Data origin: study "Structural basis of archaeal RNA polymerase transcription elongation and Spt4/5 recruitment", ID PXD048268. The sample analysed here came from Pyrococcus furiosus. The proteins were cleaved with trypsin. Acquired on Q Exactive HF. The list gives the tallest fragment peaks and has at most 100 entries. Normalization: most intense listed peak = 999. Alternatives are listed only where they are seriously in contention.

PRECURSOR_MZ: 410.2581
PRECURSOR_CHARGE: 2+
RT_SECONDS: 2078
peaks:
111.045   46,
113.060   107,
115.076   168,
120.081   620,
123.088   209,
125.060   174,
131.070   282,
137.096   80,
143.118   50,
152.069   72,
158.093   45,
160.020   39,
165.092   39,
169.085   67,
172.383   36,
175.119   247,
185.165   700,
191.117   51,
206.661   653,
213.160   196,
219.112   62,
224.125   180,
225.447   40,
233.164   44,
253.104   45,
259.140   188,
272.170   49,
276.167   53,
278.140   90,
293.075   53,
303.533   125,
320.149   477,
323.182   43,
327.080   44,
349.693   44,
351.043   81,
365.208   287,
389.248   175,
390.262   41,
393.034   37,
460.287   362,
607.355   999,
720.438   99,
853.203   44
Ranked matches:
- VLFAITR - firm, 99%
Modifications: none
Molecular formula: C39H66N10O9
Monoisotopic mass: 818.5014 Da
Precursor error: +0.3 ppm
Bonds covered: 6 of 6
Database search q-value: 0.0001
Neutral mass: 818.502 Da
Ion assignments:
immonium F	120.081
y1-NH3	158.093
y1	175.119
a2	185.165
int(FA-CO)	191.117
b2	213.160
int(FA)	219.112
y2-NH3	259.140
y2	276.167
y3	389.248
y4	460.287
y5	607.355
y6	720.438